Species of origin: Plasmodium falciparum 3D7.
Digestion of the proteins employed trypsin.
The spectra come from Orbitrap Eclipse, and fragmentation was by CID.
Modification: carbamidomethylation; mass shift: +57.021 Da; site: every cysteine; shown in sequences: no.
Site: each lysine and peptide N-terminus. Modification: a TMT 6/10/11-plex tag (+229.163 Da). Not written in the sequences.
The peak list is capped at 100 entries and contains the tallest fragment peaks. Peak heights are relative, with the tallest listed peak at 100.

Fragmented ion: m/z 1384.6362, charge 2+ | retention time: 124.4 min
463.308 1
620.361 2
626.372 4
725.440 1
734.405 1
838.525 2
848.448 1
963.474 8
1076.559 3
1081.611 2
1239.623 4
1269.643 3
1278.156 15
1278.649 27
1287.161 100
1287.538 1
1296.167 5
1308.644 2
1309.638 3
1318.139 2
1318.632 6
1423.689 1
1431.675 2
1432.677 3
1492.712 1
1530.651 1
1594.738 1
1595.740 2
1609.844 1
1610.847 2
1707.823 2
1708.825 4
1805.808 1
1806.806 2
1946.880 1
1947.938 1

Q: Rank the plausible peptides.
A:
1. NYINNDLYS(ph)NS(ph)NELVYSK (0.99)

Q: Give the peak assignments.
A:
463.308	y(2)
620.361	b(3)
626.372	y(3)
725.440	y(4)
734.405	b(4)
838.525	y(5)
848.448	b(5)
963.474	b(6)
1076.559	b(7)
1081.611	y(7)
1239.623	b(8)
1308.644	b(9)-H3PO4
1431.675	y(10)-H3PO4
1432.677	y(10)-H3PO4 isotope
1594.738	y(11)-H3PO4
1595.740	y(11)-H3PO4 isotope
1707.823	y(12)-H3PO4
1708.825	y(12)-H3PO4 isotope
1805.808	y(12)
1806.806	y(12) isotope

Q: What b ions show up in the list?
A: b3, b4, b5, b6, b7 and b8.

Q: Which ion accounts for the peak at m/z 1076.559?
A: The peak at m/z 1076.559 is b(7): the first 7 residues (NYINNDL), charge 1+.